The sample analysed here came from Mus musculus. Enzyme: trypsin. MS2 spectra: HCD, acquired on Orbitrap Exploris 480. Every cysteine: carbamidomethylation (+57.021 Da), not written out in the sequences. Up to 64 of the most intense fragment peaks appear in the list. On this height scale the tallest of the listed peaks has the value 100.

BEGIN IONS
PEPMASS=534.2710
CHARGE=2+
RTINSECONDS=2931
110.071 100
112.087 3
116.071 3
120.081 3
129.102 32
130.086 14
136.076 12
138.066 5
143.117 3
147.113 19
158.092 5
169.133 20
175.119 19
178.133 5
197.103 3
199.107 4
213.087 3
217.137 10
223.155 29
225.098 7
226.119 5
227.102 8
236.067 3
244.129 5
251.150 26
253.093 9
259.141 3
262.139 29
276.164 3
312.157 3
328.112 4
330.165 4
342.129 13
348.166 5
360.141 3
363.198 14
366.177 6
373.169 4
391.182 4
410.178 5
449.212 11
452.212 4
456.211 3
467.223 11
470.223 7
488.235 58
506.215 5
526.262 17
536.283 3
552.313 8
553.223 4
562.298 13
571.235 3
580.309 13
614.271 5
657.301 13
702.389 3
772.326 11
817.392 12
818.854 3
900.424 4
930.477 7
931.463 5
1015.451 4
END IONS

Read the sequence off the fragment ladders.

The precursor, m/z 534.2710 with charge state 2+, has neutral mass 1066.527 Da.

y series, reading in from the C-terminus, initial value water plus a proton (19.018):
y1 147.113: +128.095 = K
y2 262.139: +115.026 = D
y3 391.182: +129.043 = E
y4 488.235: +97.053 = P
y 817.392: +329.157 = an unresolved gap
y 930.477: +113.085 = L/I
The whole peptide (MH+) lies 137.06 above the last y ion, matching H

b fragments, read from the N-terminus, starting with one proton (1.007):
b2 251.150: +250.143 = a mass that would fit H + L/I
b3 366.177: +115.027 = D
b4 467.223: +101.046 = T
b5 580.309: +113.086 = L/I

The sequence assigned to this spectrum is HLDTIPEDK, and its computed mass is 1066.529 Da. Caveat: nothing in these steps tells L from I.

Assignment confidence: 99%
Ions assigned:
110.071  immonium H
129.102  y(1)-H2O+
130.086  y(1)-NH3+
147.113  y(1)+
199.107  int(PE-CO)
223.155  a(2)+
227.102  int(PE)
244.129  y(2)-H2O+
251.150  b(2)+
262.139  y(2)+
312.157  int(LDT-H2O)
330.165  int(LDT)
342.129  int(PED)
348.166  b(3)-H2O+
366.177  b(3)+
373.169  y(3)-H2O+
391.182  y(3)+
449.212  b(4)-H2O+
452.212  b(8)-H2O++
467.223  b(4)+
470.223  y(4)-H2O+
488.235  y(4)+
552.313  a(5)+
562.298  b(5)-H2O+
580.309  b(5)+
817.392  y(7)+
930.477  y(8)+
Looks chimeric with: LMDHGQSHPDDKDMYSTR/4 at m/z 533.98, with y(1)+ 175.119, y(2)+ 276.164, y(3)+ 363.198, y(4)+ 526.262, y(5)+ 657.301, y(6)+ 772.326, y(7)+ 900.424, y(8)+ 1015.451